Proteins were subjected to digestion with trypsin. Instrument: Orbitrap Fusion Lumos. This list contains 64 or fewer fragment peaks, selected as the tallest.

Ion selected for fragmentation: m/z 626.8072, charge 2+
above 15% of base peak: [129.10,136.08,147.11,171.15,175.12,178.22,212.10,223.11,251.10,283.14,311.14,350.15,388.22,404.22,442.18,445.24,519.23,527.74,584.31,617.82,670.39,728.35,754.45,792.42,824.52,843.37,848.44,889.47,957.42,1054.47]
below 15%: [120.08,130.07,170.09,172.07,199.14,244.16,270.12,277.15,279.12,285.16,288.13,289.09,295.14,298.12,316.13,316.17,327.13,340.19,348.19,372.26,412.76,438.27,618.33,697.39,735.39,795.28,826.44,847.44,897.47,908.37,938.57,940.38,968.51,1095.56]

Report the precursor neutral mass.
The value is 1251.600 Da, the product of (m/z − 1.00728) and 2.

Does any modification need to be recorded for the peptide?
Yes. Modification entry: carbamidomethylation on C8.

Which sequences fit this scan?
VVPNDGNC(cam)HLK (very strong)

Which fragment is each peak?
  147.11 y1
  728.35 y6
  843.37 y7
  957.42 y8
  1054.47 y9
  527.74 y9^2+
  199.14 b2
  129.10 y1-H2O
  940.38 y8-NH3
  519.23 y9-NH3^2+
  171.15 a2
  327.13 internal PND

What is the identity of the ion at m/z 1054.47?
You are looking at y9 at m/z 1054.47, which corresponds to the last 9 residues (PNDGNCHLK), charge 1+.

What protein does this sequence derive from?
Integrin beta-8 (ITGB8, P26012), residues 300 to 310.

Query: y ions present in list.
y1, y6, y7, y8 and y9.

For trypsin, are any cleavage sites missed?
There are none.